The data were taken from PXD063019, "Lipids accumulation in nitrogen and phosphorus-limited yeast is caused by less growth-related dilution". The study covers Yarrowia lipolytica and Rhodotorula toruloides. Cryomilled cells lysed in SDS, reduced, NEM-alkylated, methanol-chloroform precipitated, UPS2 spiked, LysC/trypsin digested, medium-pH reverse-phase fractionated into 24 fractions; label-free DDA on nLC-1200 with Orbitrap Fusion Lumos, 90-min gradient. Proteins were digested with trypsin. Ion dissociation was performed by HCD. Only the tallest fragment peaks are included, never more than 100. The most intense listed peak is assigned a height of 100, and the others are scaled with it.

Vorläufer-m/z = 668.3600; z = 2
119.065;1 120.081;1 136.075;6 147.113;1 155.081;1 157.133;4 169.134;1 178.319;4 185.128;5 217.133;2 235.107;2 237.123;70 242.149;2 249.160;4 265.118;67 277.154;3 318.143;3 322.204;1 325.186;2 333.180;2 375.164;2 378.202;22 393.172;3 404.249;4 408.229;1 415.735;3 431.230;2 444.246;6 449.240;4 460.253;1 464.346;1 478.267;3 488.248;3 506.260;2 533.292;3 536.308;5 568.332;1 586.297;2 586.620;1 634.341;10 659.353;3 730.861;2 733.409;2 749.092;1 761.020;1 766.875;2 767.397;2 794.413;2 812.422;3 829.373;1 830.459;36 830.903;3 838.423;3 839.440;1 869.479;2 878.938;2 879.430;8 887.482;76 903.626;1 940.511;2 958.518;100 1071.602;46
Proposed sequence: TYIAGPVTEGSIK
P(correct): 0.65
Next best: TYLAGPVTEGSIK (confidence 0.30)
Leucine and isoleucine cannot be told apart here.
Measured neutral mass: 1334.705 Da
Peak labels, taking the likeliest candidate: 147.113 = y(1) | 404.249 = y(4) | 533.292 = y(5) | 634.341 = y(6) | 733.409 = y(7) | 830.459 = y(8) | 415.735 = y(8)++ | 887.482 = y(9) | 444.246 = y(9)++ | 958.518 = y(10) | 1071.602 = y(11) | 536.308 = y(11)++ | 265.118 = b(2) | 378.202 = b(3) | 449.240 = b(4) | 506.260 = b(5) | 869.479 = y(9)-H2O | 940.511 = y(10)-H2O | 431.230 = b(4)-H2O | 488.248 = b(5)-H2O | 237.123 = a(2) | 478.267 = a(5) | 659.353 = p-H2O++ | 155.081 = internal GP | 157.133 = internal IA-CO | 185.128 = internal IA | 242.149 = internal IAG | 249.160 = internal YI-CO | 277.154 = internal YI | 325.186 = internal AGPV | 136.075 = imm Y